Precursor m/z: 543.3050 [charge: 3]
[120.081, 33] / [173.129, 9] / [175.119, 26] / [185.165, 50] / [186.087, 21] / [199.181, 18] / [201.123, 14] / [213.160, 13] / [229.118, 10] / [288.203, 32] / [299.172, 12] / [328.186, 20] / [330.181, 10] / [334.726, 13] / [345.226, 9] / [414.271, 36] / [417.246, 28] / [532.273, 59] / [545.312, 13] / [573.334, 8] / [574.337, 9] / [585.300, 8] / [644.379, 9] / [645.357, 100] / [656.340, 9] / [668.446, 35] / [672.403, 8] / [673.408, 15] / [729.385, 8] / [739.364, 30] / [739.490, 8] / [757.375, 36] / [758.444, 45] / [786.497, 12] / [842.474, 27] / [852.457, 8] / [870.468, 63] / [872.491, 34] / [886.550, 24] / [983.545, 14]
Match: ELRGEATLILDELR
Estimated confidence: confident
Monoisotopic mass: 1626.8941 Da; Matched intensity: 47%; Bond coverage: 8 of 13; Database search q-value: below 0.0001; From protein: Putative glutamate--cysteine ligase 2-1 (FRAAL1203, Q0RRF4); Residues: 28-41; Neutral mass: 1626.893 Da
Identified fragments:
175.119 → y1
201.123 → int LD-CO
229.118 → int LD
288.203 → y2
417.246 → y3
532.273 → y4
585.300 → b5
645.357 → y5
656.340 → b6
758.444 → y6
842.474 → a8
852.457 → b8-H2O
870.468 → b8
983.545 → b9
Likely also present: VIDLVMPIGK, charge 2, m/z 542.83; its peaks: b2 213.160, b3 328.186, y4 414.271, y5 545.312, y6 644.379, y8 872.491

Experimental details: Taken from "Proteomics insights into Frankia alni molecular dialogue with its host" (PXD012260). The material is from Frankia alni ACN14a. Sample conditions: strain: ACN14a. The peptides come from proteins digested with trypsin. Acquisition instrument: Q Exactive.